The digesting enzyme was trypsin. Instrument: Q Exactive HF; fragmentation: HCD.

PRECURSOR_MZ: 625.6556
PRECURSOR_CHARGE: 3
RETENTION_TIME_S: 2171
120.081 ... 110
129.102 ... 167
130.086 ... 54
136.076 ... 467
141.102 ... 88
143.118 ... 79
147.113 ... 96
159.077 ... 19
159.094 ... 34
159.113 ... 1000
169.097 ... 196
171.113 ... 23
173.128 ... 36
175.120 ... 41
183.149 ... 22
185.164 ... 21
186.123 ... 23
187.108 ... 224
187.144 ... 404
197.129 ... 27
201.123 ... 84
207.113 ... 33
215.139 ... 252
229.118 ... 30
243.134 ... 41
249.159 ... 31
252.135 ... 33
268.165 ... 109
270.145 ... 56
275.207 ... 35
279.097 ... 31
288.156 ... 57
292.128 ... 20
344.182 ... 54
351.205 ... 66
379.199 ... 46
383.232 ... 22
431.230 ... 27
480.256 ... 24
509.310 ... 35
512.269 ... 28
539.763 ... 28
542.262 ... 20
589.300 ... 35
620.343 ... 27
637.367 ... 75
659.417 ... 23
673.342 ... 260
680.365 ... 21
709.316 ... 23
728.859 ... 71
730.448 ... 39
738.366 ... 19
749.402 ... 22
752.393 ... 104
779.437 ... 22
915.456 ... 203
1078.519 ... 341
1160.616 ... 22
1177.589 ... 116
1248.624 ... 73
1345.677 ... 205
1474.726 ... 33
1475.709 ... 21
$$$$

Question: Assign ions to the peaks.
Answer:
- y1, 147.113
- y2, 275.207
- y4, 509.310
- y5, 637.367
- y6, 752.393
- y7, 915.456
- y8, 1078.519
- y8^2, 539.763
- y9, 1177.589
- y9^2, 589.300
- y10, 1248.624
- y11, 1345.677
- y11^2, 673.342
- y12, 1474.726
- b2, 187.108
- b3, 288.156
- y1-H2O, 129.102
- y1-NH3, 130.086
- y5-NH3, 620.343
- y12-H2O^2, 728.859
- b2-H2O, 169.097
- b3-H2O, 270.145
- b4-H2O, 383.232
- b5-H2O, 512.269
- b7-H2O, 680.365
- b8-H2O, 779.437
- a2, 159.113
- AV-CO internal, 143.118
- AV internal, 171.113
- VT-CO internal, 173.128
- TL-CO internal, 187.144
- TL-H2O internal, 197.129
- VT internal, 201.123
- TL internal, 215.139
- LE internal, 243.134
- PAV internal, 268.165
- YD internal, 279.097
- TLE internal, 344.182
- PAVY internal, 431.230
- PAVYYD internal, 709.316
- immonium F, 120.081
- immonium Y, 136.076

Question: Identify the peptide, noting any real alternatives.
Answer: SVTLEPAVYYDQSFKK
Confidence: confident
Lower-ranked matches: none close

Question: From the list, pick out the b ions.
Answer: b2 and b3.

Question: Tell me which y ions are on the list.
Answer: y1, y2, y4, y5, y6, y7, y8, y9, y10, y11 and y12.

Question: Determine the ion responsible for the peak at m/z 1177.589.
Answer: The annotation at m/z 1177.589 is y9, which stands for the last 9 residues (VYYDQSFKK), charge 1+.

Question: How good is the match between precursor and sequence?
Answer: The m/z calculates to 625.6560, so the error is -0.6 ppm.